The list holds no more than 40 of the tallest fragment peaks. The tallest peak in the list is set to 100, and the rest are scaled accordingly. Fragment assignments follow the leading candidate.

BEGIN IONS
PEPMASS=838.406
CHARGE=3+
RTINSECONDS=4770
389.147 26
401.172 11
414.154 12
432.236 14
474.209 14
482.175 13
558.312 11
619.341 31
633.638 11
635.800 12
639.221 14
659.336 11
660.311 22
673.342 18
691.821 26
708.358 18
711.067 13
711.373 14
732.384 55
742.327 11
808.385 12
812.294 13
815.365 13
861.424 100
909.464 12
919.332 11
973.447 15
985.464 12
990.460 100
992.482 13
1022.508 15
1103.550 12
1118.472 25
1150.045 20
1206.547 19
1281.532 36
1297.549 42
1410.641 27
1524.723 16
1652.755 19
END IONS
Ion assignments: 990.460 = y9 | 861.424 = y8 | 732.384 = y7 | 1297.549 = b10 | 1410.641 = b11 | 389.147 = int(C[+57.0215]DL) | 1652.755 = b13 | 708.358 = b6 | 973.447 = y9-NH3 | 1022.508 = b8 | 432.236 = y4 | 1103.550 = y10
First choice: NTLLHEQWC[+57.0215]DLLEENSVDAVK (prob. 0.90)
Molecular formula: C108H169N29O38S
Calculated mass: 2512.1904 Da
Intensity explained: 50%
Bonds covered: 8 of 20
Protein match: DNA-directed RNA polymerase subunit beta' (rpoC, P0A8T8)
Residues: 861-881
Neutral mass: 2512.196 Da

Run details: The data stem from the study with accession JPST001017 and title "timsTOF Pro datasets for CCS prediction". Species of origin: Escherichia coli. Sample conditions: run type: fraction series; extract: tryptic digest, SCX StageTip fractionation; fraction: SCX fraction 1. Proteolysis was carried out with trypsin. For these measurements the instrument was timsTOF Pro.